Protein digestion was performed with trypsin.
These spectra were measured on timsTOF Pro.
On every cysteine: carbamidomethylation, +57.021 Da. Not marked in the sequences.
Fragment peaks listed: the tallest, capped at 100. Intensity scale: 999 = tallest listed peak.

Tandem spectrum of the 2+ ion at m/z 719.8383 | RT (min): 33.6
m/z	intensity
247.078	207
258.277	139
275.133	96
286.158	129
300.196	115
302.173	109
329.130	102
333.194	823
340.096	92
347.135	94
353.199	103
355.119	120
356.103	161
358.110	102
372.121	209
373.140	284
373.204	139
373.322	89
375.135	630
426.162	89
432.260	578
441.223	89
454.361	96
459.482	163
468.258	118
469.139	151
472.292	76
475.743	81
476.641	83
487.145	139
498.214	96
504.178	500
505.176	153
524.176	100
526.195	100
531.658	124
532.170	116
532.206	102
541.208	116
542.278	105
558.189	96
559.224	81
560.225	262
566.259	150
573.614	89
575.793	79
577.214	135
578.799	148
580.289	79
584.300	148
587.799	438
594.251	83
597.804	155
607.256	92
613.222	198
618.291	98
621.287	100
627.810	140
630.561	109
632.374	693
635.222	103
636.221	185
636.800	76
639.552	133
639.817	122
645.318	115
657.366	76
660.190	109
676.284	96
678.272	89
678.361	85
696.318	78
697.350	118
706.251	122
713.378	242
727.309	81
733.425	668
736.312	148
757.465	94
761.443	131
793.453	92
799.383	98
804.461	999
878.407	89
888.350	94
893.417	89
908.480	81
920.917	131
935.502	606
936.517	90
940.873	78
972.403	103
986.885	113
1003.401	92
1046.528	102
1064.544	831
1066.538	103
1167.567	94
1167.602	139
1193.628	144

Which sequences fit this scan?
MDQEMATSLVWK
Probability correct: 99%

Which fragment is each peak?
[(247.078, "b(2)"), (302.173, "int(TSL)"), (333.194, "y(2)"), (347.135, "a(3)"), (358.110, "b(3)-NH3"), (375.135, "b(3)"), (432.260, "y(3)"), (468.258, "y(8)^2+"), (487.145, "b(4)-NH3"), (504.178, "b(4)"), (587.799, "y(10)-H2O^2+"), (632.374, "y(5)"), (635.222, "b(5)"), (645.318, "y(11)-H2O^2+"), (706.251, "b(6)"), (733.425, "y(6)"), (804.461, "y(7)"), (935.502, "y(8)"), (1046.528, "y(9)-H2O"), (1064.544, "y(9)")]

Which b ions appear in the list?
b2, b3, b4, b5 and b6.

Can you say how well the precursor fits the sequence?
Against the calculated m/z of 719.8389, the error is -0.8 ppm.